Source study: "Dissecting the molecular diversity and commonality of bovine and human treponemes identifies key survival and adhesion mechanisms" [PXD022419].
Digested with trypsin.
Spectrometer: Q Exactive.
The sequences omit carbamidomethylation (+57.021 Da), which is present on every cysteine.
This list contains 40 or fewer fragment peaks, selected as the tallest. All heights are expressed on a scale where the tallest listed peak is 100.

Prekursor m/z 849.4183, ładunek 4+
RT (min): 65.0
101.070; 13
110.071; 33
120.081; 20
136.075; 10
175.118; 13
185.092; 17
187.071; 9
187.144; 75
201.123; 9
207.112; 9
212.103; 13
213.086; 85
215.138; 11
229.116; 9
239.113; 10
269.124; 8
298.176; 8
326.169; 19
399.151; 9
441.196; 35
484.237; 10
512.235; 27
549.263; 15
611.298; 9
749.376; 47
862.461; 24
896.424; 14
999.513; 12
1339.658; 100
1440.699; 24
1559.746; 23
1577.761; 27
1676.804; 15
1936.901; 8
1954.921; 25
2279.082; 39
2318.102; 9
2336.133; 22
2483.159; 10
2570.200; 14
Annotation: 110.071 imm H, 120.081 imm F, 136.075 imm Y, 175.118 y1, 185.092 int PD-CO, 187.071 int DA, 187.144 a2, 201.123 int LS, 212.103 int PN, 213.086 int PD, 215.138 b2, 229.116 int DI, 239.113 int HT, 269.124 int GPN, 326.169 int IPD, 441.196 int PDID, 512.235 int PDIDA, 549.263 y5, 611.298 int PDIDAV, 749.376 y7, 862.461 y8, 896.424 y16++, 999.513 y9, 1339.658 y12, 1440.699 y13, 1559.746 y14-H2O, 1577.761 y14, 1676.804 y15, 1936.901 y17-H2O, 1954.921 b18, 2279.082 y20, 2318.102 y21-H2O, 2336.133 y21, 2483.159 y22, 2570.200 y23
First choice: TIPDIDAVSFGPNLYDVHTPNEHLSISSAER (99%)
Modified residues: none
Calculated mass: 3393.6477 Da
Precursor error: -1.1 ppm
Cleavages seen: 15 of 30
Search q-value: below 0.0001
Precursor neutral mass: 3393.644 Da